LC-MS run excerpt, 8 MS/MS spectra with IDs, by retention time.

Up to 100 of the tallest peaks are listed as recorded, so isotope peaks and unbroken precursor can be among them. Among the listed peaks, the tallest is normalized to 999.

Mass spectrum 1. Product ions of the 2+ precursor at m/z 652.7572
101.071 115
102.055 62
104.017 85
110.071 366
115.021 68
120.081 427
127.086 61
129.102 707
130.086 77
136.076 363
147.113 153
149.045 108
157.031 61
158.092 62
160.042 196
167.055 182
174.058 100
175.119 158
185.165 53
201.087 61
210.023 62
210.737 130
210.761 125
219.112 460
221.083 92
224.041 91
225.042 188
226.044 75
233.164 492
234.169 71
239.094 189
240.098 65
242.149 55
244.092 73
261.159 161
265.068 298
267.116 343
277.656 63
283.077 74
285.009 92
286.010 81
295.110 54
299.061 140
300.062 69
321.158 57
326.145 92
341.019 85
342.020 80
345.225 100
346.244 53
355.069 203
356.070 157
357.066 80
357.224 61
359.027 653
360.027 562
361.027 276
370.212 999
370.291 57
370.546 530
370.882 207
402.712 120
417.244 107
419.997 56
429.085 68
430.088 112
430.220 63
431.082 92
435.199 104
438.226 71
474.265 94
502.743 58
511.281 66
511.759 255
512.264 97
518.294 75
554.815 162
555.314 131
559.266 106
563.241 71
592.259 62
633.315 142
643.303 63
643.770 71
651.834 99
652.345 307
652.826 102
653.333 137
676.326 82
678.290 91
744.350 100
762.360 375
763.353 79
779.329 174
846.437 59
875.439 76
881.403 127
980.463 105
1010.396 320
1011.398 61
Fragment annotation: 102.055 -> imm. E | 129.102 -> y1-H2O | 130.086 -> y1-NH3 | 136.076 -> imm. Y | 147.113 -> y1 | 267.116 -> a2 | 295.110 -> b2 | 321.158 -> y2 | 435.199 -> y3 | 678.290 -> y5 | 779.329 -> y6 | 1010.396 -> y8 | 1011.398 -> y8 13C
Ranking:
#1 YMGC[+71.0371]TNENC[+71.0371]K: high

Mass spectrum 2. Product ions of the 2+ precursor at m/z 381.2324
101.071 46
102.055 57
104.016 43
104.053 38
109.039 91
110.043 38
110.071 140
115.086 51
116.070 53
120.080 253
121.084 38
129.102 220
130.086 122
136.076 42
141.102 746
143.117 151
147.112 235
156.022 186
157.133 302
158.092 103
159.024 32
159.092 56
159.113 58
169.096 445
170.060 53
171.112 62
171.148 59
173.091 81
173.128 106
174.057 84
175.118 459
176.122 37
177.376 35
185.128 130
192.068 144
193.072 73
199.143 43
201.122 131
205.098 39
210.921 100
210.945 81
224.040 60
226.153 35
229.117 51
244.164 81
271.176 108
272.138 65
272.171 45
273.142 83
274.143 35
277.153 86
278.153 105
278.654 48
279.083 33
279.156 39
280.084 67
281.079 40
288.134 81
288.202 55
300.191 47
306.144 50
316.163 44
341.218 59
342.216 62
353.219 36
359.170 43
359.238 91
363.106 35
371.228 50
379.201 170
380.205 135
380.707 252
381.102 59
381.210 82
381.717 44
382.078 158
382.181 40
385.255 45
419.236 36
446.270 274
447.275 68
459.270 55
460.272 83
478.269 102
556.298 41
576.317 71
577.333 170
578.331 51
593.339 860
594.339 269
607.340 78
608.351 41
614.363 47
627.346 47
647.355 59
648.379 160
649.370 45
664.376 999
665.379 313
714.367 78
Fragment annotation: 104.053 -> imm. M | 129.102 -> y1-H2O | 130.086 -> y1-NH3 | 147.112 -> y1 | 157.133 -> a2 | 185.128 -> b2 | 278.153 -> y2 | 279.156 -> y2 13C | 379.201 -> y3 | 478.269 -> y4 | 577.333 -> y5 | 578.331 -> y5 13C | 648.379 -> y6
Ranking:
#1 LAVVTMK: very high
Modified residues: none
Calculated mass: 760.4517 Da

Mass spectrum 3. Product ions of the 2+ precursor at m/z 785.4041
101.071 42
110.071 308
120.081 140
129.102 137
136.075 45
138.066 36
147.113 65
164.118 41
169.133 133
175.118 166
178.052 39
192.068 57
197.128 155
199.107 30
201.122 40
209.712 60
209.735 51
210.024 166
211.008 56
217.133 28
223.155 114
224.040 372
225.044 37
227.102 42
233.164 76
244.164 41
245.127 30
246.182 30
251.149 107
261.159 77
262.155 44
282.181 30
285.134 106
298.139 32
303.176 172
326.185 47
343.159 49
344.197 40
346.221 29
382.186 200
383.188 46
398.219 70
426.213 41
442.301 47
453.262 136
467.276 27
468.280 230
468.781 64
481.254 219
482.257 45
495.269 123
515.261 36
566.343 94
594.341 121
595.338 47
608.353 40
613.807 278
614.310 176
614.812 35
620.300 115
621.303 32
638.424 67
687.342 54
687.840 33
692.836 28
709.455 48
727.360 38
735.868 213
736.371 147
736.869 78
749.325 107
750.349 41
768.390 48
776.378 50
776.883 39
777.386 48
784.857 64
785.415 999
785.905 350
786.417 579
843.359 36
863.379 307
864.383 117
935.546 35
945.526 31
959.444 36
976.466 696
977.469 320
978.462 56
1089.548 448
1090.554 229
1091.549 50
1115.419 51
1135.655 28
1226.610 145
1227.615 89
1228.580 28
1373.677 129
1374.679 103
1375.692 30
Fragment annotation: 101.071 -> imm. Q | 110.071 -> imm. H | 120.081 -> imm. F | 169.133 -> a2 | 175.118 -> y1 | 197.128 -> b2 | 217.133 -> internal PF-CO | 223.155 -> internal HI-CO | 245.127 -> internal PF | 251.149 -> internal HI | 285.134 -> internal FH | 303.176 -> y2 | 326.185 -> b3-H2O | 344.197 -> b3 | 382.186 -> internal PFH | 383.188 -> internal PFH 13C | 398.219 -> internal FHI | 453.262 -> a4 | 481.254 -> b4 | 482.257 -> b4 13C | 495.269 -> internal PFHI | 515.261 -> y4-H2O | 566.343 -> a5 | 594.341 -> b5 | 608.353 -> internal PFHII | 613.807 -> y10++ | 614.310 -> y10++ 13C | 614.812 -> y10++ 13C2 | 620.300 -> y5 | 621.303 -> y5 13C | 687.342 -> y11++ | 687.840 -> y11++ 13C | 727.360 -> y12-NH3++ | 735.868 -> y12++ | 736.371 -> y12++ 13C | 736.869 -> y12++ 13C2 | 863.379 -> y7 | 864.383 -> y7 13C | 959.444 -> y8-NH3 | 976.466 -> y8 | 977.469 -> y8 13C | 1089.548 -> y9 | 1090.554 -> y9 13C | 1091.549 -> y9 13C2 | 1226.610 -> y10 | 1227.615 -> y10 13C | 1373.677 -> y11 | 1374.679 -> y11 13C | 1375.692 -> y11 13C2
Ranking:
#1 VPFHIINESTEQR: very high
Modified residues: none
Calculated mass: 1568.7947 Da

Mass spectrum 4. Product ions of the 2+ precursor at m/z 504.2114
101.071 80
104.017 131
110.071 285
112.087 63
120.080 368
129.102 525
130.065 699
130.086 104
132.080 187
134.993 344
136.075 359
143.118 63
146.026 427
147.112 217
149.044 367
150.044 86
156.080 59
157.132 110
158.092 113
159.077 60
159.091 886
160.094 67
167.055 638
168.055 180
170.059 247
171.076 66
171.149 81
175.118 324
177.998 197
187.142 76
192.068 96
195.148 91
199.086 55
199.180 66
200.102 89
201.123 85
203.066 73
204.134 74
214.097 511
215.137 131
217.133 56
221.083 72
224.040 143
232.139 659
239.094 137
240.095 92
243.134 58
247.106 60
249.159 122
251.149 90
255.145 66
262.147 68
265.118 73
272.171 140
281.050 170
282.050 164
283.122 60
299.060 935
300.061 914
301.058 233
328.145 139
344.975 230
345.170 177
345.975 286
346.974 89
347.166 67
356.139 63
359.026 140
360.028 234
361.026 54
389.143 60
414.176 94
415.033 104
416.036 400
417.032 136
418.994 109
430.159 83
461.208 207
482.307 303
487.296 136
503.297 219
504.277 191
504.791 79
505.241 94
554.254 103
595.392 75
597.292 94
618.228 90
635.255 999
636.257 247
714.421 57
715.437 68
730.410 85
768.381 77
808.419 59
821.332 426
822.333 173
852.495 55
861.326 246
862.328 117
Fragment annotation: 112.087 -> imm. R-NH3 | 158.092 -> y1-NH3 | 159.091 -> imm. W | 160.094 -> imm. W 13C | 175.118 -> y1 | 232.139 -> y2 | 345.170 -> a2 | 347.166 -> y3 | 461.208 -> y4 | 618.228 -> y5-NH3 | 635.255 -> y5 | 636.257 -> y5 13C | 821.332 -> y6 | 822.333 -> y6 13C
Ranking:
#1 WWC[+71.0371]NDGR: high
Protein: Lysozyme C (LYZ, P00698)

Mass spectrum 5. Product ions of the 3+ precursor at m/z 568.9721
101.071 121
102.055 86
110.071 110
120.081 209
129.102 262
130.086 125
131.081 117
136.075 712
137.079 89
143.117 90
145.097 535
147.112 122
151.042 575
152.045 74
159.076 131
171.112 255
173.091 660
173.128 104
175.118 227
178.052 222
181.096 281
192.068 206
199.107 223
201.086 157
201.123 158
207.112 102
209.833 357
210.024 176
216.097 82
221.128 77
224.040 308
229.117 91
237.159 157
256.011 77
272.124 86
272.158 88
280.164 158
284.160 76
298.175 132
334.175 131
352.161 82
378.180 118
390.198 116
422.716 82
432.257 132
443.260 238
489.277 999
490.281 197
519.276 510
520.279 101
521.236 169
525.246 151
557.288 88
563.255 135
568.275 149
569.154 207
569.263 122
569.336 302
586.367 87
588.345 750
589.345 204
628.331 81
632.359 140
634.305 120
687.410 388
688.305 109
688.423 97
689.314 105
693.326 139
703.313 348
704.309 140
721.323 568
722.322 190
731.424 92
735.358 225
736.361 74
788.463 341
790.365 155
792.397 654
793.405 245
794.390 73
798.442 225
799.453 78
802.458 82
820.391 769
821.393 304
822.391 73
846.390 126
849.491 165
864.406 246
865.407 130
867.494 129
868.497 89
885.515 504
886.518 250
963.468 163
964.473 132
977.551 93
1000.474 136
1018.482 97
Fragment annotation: 102.055 -> imm. E | 136.075 -> imm. Y | 137.079 -> imm. Y 13C | 175.118 -> y1 | 280.164 -> internal VPT-H2O | 284.160 -> internal SVP | 298.175 -> internal VPT | 352.161 -> b6-H2O++ | 432.257 -> y4 | 443.260 -> y9++ | 489.277 -> y5 | 490.281 -> y5 13C | 563.255 -> b4 | 588.345 -> y6 | 589.345 -> y6 13C | 628.331 -> b12-H2O++ | 687.410 -> y7 | 693.326 -> a6 | 703.313 -> b6-H2O | 721.323 -> b6 | 722.322 -> b6 13C | 788.463 -> y8 | 792.397 -> a7 | 793.405 -> a7 13C | 820.391 -> b7 | 821.393 -> b7 13C | 822.391 -> b7 13C2 | 867.494 -> y9-H2O | 868.497 -> y9-H2O 13C | 885.515 -> y9 | 886.518 -> y9 13C | 1000.474 -> b9-H2O | 1018.482 -> b9
Ranking:
#1 NRYEASVPTVVGAVSR: very high
Modified residues: none
Calculated mass: 1703.8955 Da
Looks chimeric with: TAVETLMNEK [z=2] - 147.112 -> y1 | 173.091 -> b2 | 272.158 -> b3 | 390.198 -> y3 | 521.236 -> y4 | 864.406 -> y7

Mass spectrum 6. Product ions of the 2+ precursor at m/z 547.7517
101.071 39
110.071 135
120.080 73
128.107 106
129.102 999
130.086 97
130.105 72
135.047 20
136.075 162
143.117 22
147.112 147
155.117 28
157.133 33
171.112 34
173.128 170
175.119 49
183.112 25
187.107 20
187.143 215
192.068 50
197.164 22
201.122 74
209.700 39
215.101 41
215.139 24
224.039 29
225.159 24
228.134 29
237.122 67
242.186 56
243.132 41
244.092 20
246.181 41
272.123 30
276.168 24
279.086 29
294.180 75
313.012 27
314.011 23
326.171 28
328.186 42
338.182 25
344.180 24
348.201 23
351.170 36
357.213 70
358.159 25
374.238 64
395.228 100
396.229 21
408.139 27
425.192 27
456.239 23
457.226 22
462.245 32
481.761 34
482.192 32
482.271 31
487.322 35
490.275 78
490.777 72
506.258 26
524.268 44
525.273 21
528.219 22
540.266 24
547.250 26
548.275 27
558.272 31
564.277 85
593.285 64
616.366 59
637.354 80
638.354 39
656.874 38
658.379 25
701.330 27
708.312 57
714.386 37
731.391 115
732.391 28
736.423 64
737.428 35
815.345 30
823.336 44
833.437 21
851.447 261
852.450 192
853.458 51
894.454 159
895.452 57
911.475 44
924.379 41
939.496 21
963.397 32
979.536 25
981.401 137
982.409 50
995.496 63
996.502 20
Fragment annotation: 143.117 -> a2 | 171.112 -> b2 | 175.119 -> y1 | 276.168 -> y2 | 462.245 -> y3 | 593.285 -> y4 | 708.312 -> y5 | 823.336 -> y6 | 924.379 -> y7 | 963.397 -> y8-H2O | 981.401 -> y8 | 982.409 -> y8 13C
Ranking:
#1 IGTDDMWTR: high
Modified residues: none
Calculated mass: 1093.4862 Da
Looks chimeric with: LKDVLETFK [z=2] - 147.112 -> y1 | 242.186 -> b2 | 294.180 -> y2 | 357.213 -> b3 | 395.228 -> y3 | 524.268 -> y4 | 637.354 -> y5 | 736.423 -> y6 | 851.447 -> y7

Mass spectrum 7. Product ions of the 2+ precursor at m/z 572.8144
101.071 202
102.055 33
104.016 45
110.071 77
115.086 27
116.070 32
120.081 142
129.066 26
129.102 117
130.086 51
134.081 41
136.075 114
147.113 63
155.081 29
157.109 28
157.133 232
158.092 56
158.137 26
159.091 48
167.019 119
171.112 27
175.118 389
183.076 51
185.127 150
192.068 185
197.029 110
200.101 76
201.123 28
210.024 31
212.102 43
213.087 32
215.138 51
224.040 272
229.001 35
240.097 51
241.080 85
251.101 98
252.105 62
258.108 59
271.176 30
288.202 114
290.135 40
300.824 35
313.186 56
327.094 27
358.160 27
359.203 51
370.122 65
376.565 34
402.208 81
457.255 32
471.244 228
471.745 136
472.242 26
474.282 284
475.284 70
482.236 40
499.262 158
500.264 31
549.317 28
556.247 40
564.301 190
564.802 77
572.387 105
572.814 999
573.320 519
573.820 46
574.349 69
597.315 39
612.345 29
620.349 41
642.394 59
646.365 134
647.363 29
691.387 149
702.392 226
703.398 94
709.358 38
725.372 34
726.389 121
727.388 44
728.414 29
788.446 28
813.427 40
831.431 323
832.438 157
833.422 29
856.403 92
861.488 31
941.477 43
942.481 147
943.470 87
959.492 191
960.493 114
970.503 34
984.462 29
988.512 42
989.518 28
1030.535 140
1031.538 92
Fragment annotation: 101.071 -> imm. Q | 102.055 -> imm. E | 157.109 -> y1-H2O | 157.133 -> a2 | 158.092 -> y1-NH3 | 158.137 -> a2 13C | 159.091 -> imm. W | 175.118 -> y1 | 185.127 -> b2 | 271.176 -> y2-NH3 | 288.202 -> y2 | 313.186 -> b3 | 358.160 -> internal EEV | 457.255 -> y3-NH3 | 471.244 -> y7-H2O++ | 471.745 -> y7-H2O++ 13C | 472.242 -> y7-H2O++ 13C2 | 474.282 -> y3 | 475.284 -> y3 13C | 702.392 -> y5 | 703.398 -> y5 13C | 813.427 -> y6-H2O | 831.431 -> y6 | 832.438 -> y6 13C | 941.477 -> y7-H2O | 942.481 -> y7-H2O 13C | 959.492 -> y7 | 960.493 -> y7 13C | 1030.535 -> y8 | 1031.538 -> y8 13C
Ranking:
#1 LAQEEVWIR selected as M+1: high
Modified residues: none
Calculated mass: 1142.6084 Da
Looks chimeric with: RGGLDINPFR [z=2] - 499.262 -> b5 | 612.345 -> b6 | 646.365 -> y5 | 726.389 -> b7 | 970.503 -> b9 | 988.512 -> y9

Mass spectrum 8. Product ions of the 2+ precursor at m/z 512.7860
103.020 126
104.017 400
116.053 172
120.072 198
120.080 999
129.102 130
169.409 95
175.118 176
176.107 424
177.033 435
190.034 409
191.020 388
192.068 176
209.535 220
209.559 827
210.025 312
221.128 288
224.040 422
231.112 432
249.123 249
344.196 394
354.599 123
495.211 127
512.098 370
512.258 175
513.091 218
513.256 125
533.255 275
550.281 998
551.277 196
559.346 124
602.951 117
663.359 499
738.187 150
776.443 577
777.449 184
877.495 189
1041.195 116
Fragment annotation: 120.080 -> imm. F | 175.118 -> y1 | 221.128 -> a2 | 231.112 -> b2-H2O | 249.123 -> b2 | 344.196 -> b3-H2O | 533.255 -> y4-NH3 | 550.281 -> y4 | 663.359 -> y5 | 776.443 -> y6 | 777.449 -> y6 13C | 877.495 -> y7
Ranking:
#1 FTLLPMFR: very high
Modified residues: none
Calculated mass: 1023.5576 Da

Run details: The digest was prepared with trypsin. Instrument of acquisition: Q Exactive HF.